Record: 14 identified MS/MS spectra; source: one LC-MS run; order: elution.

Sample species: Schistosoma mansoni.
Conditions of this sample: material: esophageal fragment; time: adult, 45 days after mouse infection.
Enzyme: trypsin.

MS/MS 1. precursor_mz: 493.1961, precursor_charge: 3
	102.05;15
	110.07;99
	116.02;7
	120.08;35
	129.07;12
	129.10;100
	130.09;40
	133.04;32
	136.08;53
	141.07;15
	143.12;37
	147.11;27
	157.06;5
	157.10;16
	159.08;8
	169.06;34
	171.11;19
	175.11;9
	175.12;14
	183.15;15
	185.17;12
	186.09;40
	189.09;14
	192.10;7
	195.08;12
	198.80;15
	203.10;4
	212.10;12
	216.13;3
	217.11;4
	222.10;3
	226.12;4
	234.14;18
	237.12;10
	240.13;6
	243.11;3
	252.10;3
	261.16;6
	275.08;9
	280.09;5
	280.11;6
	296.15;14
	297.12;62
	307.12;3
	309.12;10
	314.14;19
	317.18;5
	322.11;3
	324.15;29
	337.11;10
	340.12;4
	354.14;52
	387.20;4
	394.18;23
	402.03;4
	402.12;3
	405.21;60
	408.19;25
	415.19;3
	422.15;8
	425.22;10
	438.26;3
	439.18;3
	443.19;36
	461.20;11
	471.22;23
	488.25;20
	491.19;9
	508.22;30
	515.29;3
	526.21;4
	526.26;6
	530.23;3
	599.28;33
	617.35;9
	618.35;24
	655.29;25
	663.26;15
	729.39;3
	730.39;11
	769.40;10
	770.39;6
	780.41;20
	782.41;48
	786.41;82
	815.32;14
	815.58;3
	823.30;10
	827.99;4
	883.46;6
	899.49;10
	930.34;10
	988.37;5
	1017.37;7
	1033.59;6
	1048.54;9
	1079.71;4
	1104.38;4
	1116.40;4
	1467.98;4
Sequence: HWHSDC(cam)FNC(cam)SK 99%
Calculated mass: 1476.5663 Da | Matched intensity: 36% | Bonds covered: 9 of 10 | Organism: Schistosoma mansoni
What each peak is:
  110.07 H immonium
  120.08 F immonium
  129.10 y1-H2O+
  130.09 y1-NH3+
  133.04 C(cam) immonium
  147.11 y1+
  216.13 y2-H2O+
  222.10 b3-H2O++
  234.14 y2+
  296.15 a2+
  322.11 int. HSD-H2O
  324.15 b2+
  340.12 int. HSD
  394.18 y3+
  422.15 int. C(cam)FN
  443.19 b3-H2O+
  461.20 b3+
  491.19 y4-NH3+
  508.22 y4+
  526.21 int. WHSD
  530.23 b4-H2O+
  655.29 y5+
  663.26 b5+
  815.32 y6+
  823.30 b6+
  930.34 y7+
  1017.37 y8+

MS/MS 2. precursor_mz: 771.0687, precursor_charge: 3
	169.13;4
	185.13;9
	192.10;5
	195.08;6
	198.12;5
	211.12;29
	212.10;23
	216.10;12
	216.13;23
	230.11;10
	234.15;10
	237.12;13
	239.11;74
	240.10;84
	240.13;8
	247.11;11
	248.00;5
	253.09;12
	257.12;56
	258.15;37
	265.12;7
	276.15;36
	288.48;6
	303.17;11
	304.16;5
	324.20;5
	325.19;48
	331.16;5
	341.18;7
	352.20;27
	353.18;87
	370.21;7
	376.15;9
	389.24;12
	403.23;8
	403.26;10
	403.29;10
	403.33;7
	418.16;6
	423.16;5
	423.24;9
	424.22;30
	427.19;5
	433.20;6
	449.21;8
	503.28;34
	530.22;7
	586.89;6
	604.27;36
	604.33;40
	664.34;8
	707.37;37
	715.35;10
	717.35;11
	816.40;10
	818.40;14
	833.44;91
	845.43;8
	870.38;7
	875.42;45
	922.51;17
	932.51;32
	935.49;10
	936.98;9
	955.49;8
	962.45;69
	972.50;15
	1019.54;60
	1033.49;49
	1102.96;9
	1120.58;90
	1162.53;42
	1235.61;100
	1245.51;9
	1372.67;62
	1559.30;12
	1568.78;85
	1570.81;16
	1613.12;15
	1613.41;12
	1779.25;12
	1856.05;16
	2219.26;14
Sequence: QQIASSKPVHDTSVTQTNIEK 99%
Calculated mass: 2310.1816 Da | Matched intensity: 62% | Bonds covered: 13 of 20 | Organism: Schistosoma mansoni
What each peak is:
  185.13 int. IA
  198.12 int. SK-H2O
  212.10 int. TQ-H2O
  216.10 int. TN
  216.13 int. SK
  230.11 int. TQ
  239.11 b2-H2O+
  240.10 b2-NH3+
  253.09 int. HD
  257.12 b2+
  258.15 y2-H2O+
  276.15 y2+
  303.17 int. SSK
  331.16 int. TQT
  352.20 b3-H2O+
  353.18 b3-NH3+
  370.21 b3+
  389.24 y3+
  423.24 b4-H2O+
  424.22 b4-NH3+
  449.21 int. PVHD
  503.28 y4+
  604.33 y5+
  816.40 y7-NH3+
  833.44 y7+
  845.43 b16-H2O++
  922.51 b9-NH3+
  932.51 y8+
  1019.54 y9+
  1120.58 y10+
  1235.61 y11+
  1372.67 y12+
  1568.78 y14+

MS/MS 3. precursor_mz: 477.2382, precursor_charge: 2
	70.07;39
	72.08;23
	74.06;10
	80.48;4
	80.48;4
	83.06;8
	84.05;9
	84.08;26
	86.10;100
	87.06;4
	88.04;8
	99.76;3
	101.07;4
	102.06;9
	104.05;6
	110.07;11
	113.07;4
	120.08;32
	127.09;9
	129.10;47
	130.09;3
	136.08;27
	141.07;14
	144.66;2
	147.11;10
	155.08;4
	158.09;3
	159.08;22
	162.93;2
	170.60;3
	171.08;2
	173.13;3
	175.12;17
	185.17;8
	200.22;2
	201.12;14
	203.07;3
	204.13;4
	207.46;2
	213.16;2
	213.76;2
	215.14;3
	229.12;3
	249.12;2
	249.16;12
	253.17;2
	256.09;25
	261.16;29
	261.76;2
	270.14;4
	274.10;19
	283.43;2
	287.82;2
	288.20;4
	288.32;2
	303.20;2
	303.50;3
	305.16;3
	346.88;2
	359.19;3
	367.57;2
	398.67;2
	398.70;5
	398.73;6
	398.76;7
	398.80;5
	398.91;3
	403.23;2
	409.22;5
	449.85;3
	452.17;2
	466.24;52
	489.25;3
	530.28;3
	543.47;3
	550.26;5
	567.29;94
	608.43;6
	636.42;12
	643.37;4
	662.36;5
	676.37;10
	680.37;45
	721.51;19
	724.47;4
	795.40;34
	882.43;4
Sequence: ASDLTGSFR 99%
Calculated mass: 952.4614 Da | Matched intensity: 53% | Bonds covered: 7 of 8
What each peak is:
  74.06 T immonium
  86.10 L/I immonium
  88.04 D immonium
  120.08 F immonium
  141.07 b2-H2O+
  158.09 y1-NH3+
  159.08 b2+
  175.12 y1+
  201.12 int. DL-CO
  203.07 int. SD
  215.14 int. LT
  229.12 int. DL
  256.09 b3-H2O+
  274.10 b3+
  305.16 y2-NH3+
  359.19 int. LTGS
  409.22 y3+
  466.24 y4+
  550.26 y5-NH3+
  567.29 y5+
  662.36 y6-H2O+
  680.37 y6+
  795.40 y7+
  882.43 y8+

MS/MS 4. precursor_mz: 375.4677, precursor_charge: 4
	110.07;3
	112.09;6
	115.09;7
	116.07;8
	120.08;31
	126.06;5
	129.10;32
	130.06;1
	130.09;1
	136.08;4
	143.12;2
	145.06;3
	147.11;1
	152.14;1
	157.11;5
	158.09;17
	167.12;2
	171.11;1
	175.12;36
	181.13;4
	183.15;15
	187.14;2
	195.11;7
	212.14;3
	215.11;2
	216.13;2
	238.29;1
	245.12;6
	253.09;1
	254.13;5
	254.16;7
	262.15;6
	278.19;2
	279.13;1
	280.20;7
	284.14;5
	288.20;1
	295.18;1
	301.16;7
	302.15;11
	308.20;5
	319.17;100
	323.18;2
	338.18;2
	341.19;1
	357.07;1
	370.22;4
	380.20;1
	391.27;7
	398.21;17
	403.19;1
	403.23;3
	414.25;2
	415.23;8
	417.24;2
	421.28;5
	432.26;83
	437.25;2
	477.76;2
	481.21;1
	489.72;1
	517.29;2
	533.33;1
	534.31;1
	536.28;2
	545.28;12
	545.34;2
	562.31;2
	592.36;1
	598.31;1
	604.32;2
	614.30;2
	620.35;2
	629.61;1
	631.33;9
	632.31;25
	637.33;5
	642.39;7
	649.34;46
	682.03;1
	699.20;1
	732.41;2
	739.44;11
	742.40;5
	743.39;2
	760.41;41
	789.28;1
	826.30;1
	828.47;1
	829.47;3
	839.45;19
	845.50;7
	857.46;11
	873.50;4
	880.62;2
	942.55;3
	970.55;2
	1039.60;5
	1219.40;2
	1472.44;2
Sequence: RPSGFSKPPIIGSR 99%
Calculated mass: 1497.8416 Da | Matched intensity: 68% | Bonds covered: 12 of 13 | Organism: Schistosoma mansoni
What each peak is:
  112.09 R-NH3 immonium
  120.08 F immonium
  143.12 int. IG-CO
  145.06 int. SG
  157.11 y1-H2O+
  158.09 y1-NH3+
  167.12 int. PP-CO
  171.11 int. IG
  175.12 y1+
  195.11 int. PP
  216.13 int. SK
  245.12 y2-NH3+
  254.16 b2+
  262.15 y2+
  301.16 y3-H2O+
  302.15 y3-NH3+
  308.20 int. PPI
  319.17 y3+
  323.18 b3-H2O+
  341.19 b3+
  370.22 a4+
  380.20 b4-H2O+
  398.21 b4+
  414.25 y4-H2O+
  415.23 y4-NH3+
  432.26 y4+
  477.76 b9++
  517.29 a5+
  534.31 b10++
  545.28 b5+
  545.34 y5+
  604.32 a6+
  614.30 b6-H2O+
  632.31 b6+
  642.39 y6+
  732.41 a7+
  739.44 y7+
  742.40 b7-H2O+
  743.39 b7-NH3+
  760.41 b7+
  829.47 a8+
  839.45 b8-H2O+
  857.46 b8+

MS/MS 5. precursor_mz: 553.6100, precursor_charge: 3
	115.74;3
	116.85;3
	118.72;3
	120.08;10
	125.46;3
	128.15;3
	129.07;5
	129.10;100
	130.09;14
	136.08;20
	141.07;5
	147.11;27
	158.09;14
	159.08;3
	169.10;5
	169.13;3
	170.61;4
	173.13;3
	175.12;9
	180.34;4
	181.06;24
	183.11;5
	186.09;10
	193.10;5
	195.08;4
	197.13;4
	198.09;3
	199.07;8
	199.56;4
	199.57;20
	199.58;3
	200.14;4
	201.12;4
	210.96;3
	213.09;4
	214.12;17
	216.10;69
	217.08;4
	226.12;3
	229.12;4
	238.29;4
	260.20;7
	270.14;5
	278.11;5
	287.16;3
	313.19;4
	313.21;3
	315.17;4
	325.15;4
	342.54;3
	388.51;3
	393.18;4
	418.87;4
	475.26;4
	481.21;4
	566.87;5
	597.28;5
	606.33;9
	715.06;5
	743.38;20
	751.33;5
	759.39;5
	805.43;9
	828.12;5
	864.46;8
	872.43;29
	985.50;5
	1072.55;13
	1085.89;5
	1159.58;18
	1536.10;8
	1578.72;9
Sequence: SQVNASSIEHSQMLK 99%
Calculated mass: 1657.8094 Da | Matched intensity: 49% | Bonds covered: 10 of 14 | Organism: Schistosoma mansoni
What each peak is:
  129.10 y1-H2O+
  130.09 y1-NH3+
  147.11 y1+
  198.09 b2-H2O+
  199.07 b2-NH3+
  216.10 b2+
  260.20 y2+
  315.17 b3+
  606.33 y5+
  743.38 y6+
  872.43 y7+
  985.50 y8+
  1072.55 y9+
  1159.58 y10+

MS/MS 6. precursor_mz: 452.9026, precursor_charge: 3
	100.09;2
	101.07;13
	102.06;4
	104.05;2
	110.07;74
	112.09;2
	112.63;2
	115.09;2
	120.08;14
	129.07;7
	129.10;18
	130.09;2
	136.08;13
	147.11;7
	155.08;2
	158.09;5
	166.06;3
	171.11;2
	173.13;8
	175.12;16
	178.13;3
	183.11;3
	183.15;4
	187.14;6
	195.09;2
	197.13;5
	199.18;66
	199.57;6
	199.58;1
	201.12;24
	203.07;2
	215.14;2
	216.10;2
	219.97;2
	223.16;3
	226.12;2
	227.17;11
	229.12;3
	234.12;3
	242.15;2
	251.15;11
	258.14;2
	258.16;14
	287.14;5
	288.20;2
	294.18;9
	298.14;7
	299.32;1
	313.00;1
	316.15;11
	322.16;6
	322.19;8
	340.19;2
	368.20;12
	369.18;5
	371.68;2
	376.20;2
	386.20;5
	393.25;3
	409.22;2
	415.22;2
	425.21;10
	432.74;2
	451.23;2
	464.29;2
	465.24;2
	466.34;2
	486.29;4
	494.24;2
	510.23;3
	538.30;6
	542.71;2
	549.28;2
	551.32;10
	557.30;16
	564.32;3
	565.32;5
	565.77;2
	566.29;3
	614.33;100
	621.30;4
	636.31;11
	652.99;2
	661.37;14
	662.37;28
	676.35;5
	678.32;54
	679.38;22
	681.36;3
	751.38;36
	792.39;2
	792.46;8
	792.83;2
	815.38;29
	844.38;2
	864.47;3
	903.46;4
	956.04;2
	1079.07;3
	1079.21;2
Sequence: ILSDLHGGLEM(ox)R 99%
Calculated mass: 1355.6867 Da | Matched intensity: 57% | Bonds covered: 6 of 11 | Organism: Schistosoma mansoni
What each peak is:
  102.06 E immonium
  104.05 M immonium
  110.07 H immonium
  112.09 R-NH3 immonium
  158.09 y1-NH3+
  175.12 y1+
  199.18 a2+
  227.17 b2+
  258.16 y2-CH4SO+
  298.14 int. LSD-H2O
  316.15 int. LSD
  322.16 y2+
  557.30 y5-CH4SO+
  565.77 y10++
  614.33 y6-CH4SO+
  621.30 y5+
  661.37 b6-H2O+
  678.32 y6+
  679.38 b6+
  751.38 y7-CH4SO+
  815.38 y7+
  864.47 y8-CH4SO+

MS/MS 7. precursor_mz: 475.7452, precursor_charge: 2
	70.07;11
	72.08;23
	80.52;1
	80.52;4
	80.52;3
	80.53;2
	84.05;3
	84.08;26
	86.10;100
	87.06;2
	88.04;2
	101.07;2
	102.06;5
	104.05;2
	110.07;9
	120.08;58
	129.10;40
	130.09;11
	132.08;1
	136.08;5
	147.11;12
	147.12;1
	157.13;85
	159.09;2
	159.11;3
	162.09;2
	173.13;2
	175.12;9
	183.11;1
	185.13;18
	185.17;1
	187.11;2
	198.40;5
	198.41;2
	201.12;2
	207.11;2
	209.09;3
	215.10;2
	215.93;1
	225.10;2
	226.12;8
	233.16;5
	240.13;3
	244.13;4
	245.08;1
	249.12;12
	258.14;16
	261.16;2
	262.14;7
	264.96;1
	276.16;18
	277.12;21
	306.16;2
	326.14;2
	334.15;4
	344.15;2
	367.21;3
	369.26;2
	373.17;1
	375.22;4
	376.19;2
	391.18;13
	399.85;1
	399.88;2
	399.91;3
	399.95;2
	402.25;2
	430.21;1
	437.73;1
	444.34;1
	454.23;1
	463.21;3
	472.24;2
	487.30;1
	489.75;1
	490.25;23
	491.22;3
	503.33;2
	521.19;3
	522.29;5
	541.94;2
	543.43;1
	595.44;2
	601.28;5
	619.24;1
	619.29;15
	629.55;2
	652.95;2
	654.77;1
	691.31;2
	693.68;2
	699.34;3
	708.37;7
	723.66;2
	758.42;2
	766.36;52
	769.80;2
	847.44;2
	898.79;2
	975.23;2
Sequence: AIFEVDEK 99%
Calculated mass: 949.4757 Da | Matched intensity: 76% | Bonds covered: 6 of 7
What each peak is:
  72.08 V immonium
  84.05 E-H2O immonium
  84.08 K-NH3 immonium
  86.10 L/I immonium
  88.04 D immonium
  102.06 E immonium
  120.08 F immonium
  129.10 y1-H2O+
  130.09 y1-NH3+
  147.11 y1+
  157.13 a2+
  185.13 b2+
  187.11 int. VD-CO
  215.10 int. VD
  233.16 int. IF-CO
  245.08 int. DE
  249.12 int. FE-CO
  258.14 y2-H2O+
  261.16 int. IF
  276.16 y2+
  277.12 int. FE
  326.14 int. EVD-H2O
  344.15 int. EVD
  373.17 y3-H2O+
  376.19 int. FEV
  391.18 y3+
  472.24 y4-H2O+
  490.25 y4+
  491.22 int. FEVD
  601.28 y5-H2O+
  619.29 y5+
  766.36 y6+

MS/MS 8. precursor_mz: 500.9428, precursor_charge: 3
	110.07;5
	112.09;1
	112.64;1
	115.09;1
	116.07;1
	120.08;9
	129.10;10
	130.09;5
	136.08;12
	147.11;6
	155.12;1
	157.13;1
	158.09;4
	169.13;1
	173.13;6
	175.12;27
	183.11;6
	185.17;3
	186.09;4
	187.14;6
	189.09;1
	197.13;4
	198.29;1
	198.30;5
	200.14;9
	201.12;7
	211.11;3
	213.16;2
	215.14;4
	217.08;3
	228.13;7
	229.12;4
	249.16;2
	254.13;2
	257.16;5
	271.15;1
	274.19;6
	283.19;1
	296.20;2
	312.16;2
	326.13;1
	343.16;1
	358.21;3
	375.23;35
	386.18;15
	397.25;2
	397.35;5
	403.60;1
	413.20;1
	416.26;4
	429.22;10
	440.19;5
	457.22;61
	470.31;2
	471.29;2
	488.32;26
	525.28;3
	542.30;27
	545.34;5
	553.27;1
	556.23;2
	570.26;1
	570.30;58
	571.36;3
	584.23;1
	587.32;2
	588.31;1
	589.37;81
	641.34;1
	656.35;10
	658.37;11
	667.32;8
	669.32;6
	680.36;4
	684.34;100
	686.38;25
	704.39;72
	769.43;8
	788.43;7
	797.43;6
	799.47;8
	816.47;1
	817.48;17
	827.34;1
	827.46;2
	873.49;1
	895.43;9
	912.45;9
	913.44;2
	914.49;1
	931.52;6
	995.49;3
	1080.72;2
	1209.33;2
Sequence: NRDAINLDTLTVR 99%
Calculated mass: 1499.8056 Da | Matched intensity: 83% | Bonds covered: 11 of 12 | Organism: Schistosoma mansoni
What each peak is:
  112.09 R-NH3 immonium
  158.09 y1-NH3+
  173.13 int. TV-CO
  175.12 y1+
  183.11 int. TV-H2O
  187.14 int. TL-CO
  189.09 int. DT-CO
  197.13 int. TL-H2O
  200.14 int. IN-CO
  201.12 int. TV
  215.14 int. TL
  217.08 int. DT
  228.13 int. IN
  229.12 int. LD
  254.13 b2-NH3+
  257.16 y2-NH3+
  271.15 b2+
  274.19 y2+
  343.16 int. NLD
  358.21 y3-NH3+
  375.23 y3+
  386.18 b3+
  429.22 a4+
  440.19 b4-NH3+
  457.22 b4+
  470.31 y4-H2O+
  471.29 y4-NH3+
  488.32 y4+
  542.30 a5+
  553.27 b5-NH3+
  570.30 b5+
  571.36 y5-H2O+
  589.37 y5+
  656.35 a6+
  667.32 b6-NH3+
  684.34 b6+
  686.38 y6-H2O+
  704.39 y6+
  769.43 a7+
  797.43 b7+
  799.47 y7-H2O+
  817.48 y7+
  895.43 b8-NH3+
  912.45 b8+
  914.49 y8-NH3+
  931.52 y8+
  995.49 b9-H2O+

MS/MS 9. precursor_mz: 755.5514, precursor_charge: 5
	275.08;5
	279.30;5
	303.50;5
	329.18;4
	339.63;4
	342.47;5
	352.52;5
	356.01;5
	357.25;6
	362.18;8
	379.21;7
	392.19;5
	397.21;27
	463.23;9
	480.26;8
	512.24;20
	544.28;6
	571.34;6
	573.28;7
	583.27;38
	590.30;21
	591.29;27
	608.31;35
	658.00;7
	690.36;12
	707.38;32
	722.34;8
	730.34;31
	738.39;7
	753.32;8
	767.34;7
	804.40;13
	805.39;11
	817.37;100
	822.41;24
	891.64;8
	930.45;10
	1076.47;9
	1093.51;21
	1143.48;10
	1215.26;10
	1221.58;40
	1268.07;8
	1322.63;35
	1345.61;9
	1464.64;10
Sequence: QLHTQVDQNEEEIHNVPSESHTGAYISFADYSK 90%
Calculated mass: 3772.7241 Da | Matched intensity: 78% | Bonds covered: 14 of 32 | Organism: Schistosoma mansoni
What each peak is:
  329.18 int. TQV
  362.18 b3-NH3+
  379.21 b3+
  397.21 y3+
  463.23 b4-NH3+
  480.26 b4+
  512.24 y4+
  583.27 y5+
  590.30 b5-H2O+
  591.29 b5-NH3+
  608.31 b5+
  690.36 b6-NH3+
  707.38 b6+
  730.34 y6+
  804.40 b7-H2O+
  805.39 b7-NH3+
  817.37 y7+
  822.41 b7+
  930.45 y8+
  1093.51 y9+
  1221.58 y11+
  1268.07 b22-H2O++
  1322.63 y12+

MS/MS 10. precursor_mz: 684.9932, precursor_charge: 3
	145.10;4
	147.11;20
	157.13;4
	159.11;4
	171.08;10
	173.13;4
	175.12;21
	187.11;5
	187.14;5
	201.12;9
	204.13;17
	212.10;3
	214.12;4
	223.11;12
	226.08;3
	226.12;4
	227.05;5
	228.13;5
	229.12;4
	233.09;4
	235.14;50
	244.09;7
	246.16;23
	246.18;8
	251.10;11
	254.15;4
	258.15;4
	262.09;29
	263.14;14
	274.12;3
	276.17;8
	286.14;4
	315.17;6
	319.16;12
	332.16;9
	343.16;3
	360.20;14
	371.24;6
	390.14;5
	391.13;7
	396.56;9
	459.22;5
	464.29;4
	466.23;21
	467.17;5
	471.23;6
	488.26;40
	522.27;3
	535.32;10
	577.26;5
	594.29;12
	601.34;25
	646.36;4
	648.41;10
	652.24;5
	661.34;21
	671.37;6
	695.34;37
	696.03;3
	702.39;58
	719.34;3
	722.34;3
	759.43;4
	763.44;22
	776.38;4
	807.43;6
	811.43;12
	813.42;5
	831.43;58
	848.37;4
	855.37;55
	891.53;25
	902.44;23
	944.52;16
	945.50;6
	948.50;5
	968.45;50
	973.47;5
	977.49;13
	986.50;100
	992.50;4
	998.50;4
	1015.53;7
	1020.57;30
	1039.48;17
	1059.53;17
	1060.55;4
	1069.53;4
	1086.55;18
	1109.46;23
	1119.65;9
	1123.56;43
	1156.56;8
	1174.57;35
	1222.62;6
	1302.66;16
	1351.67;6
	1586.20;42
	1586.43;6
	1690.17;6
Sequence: TC(cam)ENVFKDDIETLQNAR 99%
Calculated mass: 2051.9582 Da | Matched intensity: 29% | Bonds covered: 13 of 16 | Organism: Schistosoma mansoni
What each peak is:
  175.12 y1+
  246.16 y2+
  262.09 b2+
  343.16 int. ENV
  360.20 y3+
  391.13 b3+
  471.23 y4-NH3+
  488.26 y4+
  601.34 y5+
  702.39 y6+
  813.42 y7-H2O+
  831.43 y7+
  944.52 y8+
  1059.53 y9+
  1109.46 b9+
  1156.56 y10-H2O+
  1174.57 y10+
  1302.66 y11+
Likely co-fragmented peptide: LKLNSDAC(cam)LALC(cam)TQFDGK (3+, m/z 685.34): y1+ 147.11, y2+ 204.13, y3+ 319.16, y4+ 466.23, y5+ 594.29, b6+ 671.37, y6+ 695.34, y7+ 855.37, b8+ 902.44, y8+ 968.45, b9+ 1015.53, y9+ 1039.48

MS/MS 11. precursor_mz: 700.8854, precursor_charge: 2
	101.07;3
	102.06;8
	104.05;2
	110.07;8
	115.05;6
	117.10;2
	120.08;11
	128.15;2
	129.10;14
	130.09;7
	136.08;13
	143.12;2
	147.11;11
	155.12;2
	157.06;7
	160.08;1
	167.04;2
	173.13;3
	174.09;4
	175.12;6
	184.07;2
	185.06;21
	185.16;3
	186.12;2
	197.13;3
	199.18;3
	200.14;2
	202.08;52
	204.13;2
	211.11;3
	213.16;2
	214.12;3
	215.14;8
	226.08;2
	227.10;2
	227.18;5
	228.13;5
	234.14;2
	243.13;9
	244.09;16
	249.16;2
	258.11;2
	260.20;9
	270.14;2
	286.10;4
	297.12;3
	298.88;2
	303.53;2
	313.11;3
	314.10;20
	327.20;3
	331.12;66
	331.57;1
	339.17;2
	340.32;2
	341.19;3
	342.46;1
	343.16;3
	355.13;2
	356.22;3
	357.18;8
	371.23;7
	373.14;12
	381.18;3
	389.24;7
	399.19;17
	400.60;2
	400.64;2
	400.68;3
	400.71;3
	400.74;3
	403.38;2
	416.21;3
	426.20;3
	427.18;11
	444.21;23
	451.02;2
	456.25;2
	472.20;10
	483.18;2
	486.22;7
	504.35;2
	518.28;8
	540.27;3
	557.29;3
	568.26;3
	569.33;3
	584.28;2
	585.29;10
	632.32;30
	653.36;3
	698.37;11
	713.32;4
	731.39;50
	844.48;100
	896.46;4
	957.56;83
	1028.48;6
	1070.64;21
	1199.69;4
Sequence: SNELIIVNEELK 99%
Calculated mass: 1399.7559 Da | Matched intensity: 78% | Bonds covered: 10 of 11
What each peak is:
  102.06 E immonium
  129.10 y1-H2O+
  130.09 y1-NH3+
  147.11 y1+
  174.09 a2+
  184.07 b2-H2O+
  185.06 b2-NH3+
  185.16 int. IV-CO
  186.12 int. VN-CO
  199.18 int. LI-CO
  202.08 b2+
  213.16 int. IV
  214.12 int. VN
  215.14 int. EL-CO
  226.08 int. NE-H2O
  227.18 int. LI
  243.13 int. EL
  244.09 int. NE
  260.20 y2+
  313.11 b3-H2O+
  314.10 b3-NH3+
  327.20 int. IVN
  331.12 b3+
  339.17 int. NEL-H2O
  343.16 int. VNE
  355.13 int. NEE-H2O
  356.22 int. ELI
  357.18 int. NEL
  371.23 y3-H2O+
  373.14 int. NEE
  389.24 y3+
  416.21 a4+
  426.20 b4-H2O+
  427.18 b4-NH3+
  444.21 b4+
  456.25 int. IVNE
  472.20 int. VNEE
  486.22 int. NEEL
  518.28 y4+
  540.27 b5-NH3+
  557.29 b5+
  632.32 y5+
  653.36 b6-NH3+
  731.39 y6+
  844.48 y7+
  957.56 y8+
  1070.64 y9+
  1199.69 y10+
Likely co-fragmented peptide: VQNDDTGQLVAMIENEHGK (3+, m/z 700.00): y2+ 204.13, b2+ 228.13, y3+ 341.19, y5+ 584.28, y6+ 713.32, y9+ 1028.48

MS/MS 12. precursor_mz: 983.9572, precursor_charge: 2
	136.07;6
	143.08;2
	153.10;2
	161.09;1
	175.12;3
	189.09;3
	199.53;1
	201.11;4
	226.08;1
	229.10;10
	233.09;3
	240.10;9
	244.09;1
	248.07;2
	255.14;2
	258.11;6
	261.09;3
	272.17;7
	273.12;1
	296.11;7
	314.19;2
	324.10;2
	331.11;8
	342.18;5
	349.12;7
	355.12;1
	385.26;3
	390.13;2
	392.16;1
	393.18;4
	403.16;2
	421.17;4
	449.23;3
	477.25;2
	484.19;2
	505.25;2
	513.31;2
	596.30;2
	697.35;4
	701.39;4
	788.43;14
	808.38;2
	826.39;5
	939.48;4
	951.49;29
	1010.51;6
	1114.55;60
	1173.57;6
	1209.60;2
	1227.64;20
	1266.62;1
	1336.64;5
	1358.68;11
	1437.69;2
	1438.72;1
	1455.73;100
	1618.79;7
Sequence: TSC(cam)YPMIYYSSTQLPR 99%
Calculated mass: 1965.8965 Da | Matched intensity: 78% | Bonds covered: 13 of 15
What each peak is:
  136.07 Y immonium
  161.09 a2+
  175.12 y1+
  189.09 b2+
  201.11 int. PM-CO
  229.10 int. PM
  248.07 int. SC(cam)
  255.14 y2-NH3+
  272.17 y2+
  296.11 int. C(cam)Y-CO
  324.10 int. C(cam)Y
  331.11 b3-H2O+
  342.18 int. PMI
  349.12 b3+
  385.26 y3+
  392.16 int. YPM
  505.25 int. YPMI
  513.31 y4+
  701.39 y6+
  788.43 y7+
  951.49 y8+
  1114.55 y9+
  1227.64 y10+
  1358.68 y11+
  1455.73 y12+
  1618.79 y13+

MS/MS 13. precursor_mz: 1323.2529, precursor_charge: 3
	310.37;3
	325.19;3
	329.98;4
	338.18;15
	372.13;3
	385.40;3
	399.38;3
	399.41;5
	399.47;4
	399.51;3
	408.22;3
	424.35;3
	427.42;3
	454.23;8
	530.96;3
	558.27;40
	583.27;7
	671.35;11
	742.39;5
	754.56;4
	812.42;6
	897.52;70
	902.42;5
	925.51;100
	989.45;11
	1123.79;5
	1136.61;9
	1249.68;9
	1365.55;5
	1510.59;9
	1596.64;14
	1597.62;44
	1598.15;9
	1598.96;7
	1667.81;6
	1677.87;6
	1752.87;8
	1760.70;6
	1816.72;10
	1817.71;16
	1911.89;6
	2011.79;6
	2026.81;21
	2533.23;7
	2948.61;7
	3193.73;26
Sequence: AIRDEIGGIPNIEEC(cam)IC(cam)PNGYSGSSC(cam)ESC(cam)AIGYYR 90%
Calculated mass: 3966.7281 Da | Matched intensity: 62% | Bonds covered: 14 of 34 | Organism: Schistosoma mansoni
What each peak is:
  325.19 int. IPN
  338.18 y2+
  372.13 int. C(cam)PN
  454.23 int. PNIE
  558.27 y4+
  583.27 int. PNIEE
  671.35 y5+
  742.39 y6+
  812.42 b8+
  897.52 a9+
  902.42 y7+
  925.51 b9+
  989.45 y8+
  1136.61 b11+
  1249.68 b12+
  1365.55 y11+
  1596.64 y14+
  1598.15 y28-H2O++
  1667.81 b15+
  1816.72 y16+

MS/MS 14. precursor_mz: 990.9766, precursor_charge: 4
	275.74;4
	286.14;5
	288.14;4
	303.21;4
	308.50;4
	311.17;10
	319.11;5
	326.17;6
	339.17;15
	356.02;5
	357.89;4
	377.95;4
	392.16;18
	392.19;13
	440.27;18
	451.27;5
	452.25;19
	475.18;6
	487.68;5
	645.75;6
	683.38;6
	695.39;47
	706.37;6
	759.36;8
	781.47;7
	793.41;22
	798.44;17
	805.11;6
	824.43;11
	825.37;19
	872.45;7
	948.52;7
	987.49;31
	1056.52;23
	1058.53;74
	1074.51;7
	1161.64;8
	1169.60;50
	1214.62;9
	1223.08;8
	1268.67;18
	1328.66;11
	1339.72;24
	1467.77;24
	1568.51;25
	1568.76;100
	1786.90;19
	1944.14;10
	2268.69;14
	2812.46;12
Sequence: VADNPVYLSDLGAAMC(cam)SAADTEELQAVLEEMNIHKR 90%
Calculated mass: 3959.8703 Da | Matched intensity: 28% | Bonds covered: 12 of 35
What each peak is:
  286.14 b3+
  303.21 y2+
  311.17 int. NPV
  319.11 int. C(cam)SA
  440.27 y3+
  759.36 b7+
  798.44 y6+
  872.45 b8+
  1056.52 y8+
  1074.51 b10+
  1169.60 y9+
  1268.67 y10+
  1339.72 y11+
  1467.77 y12+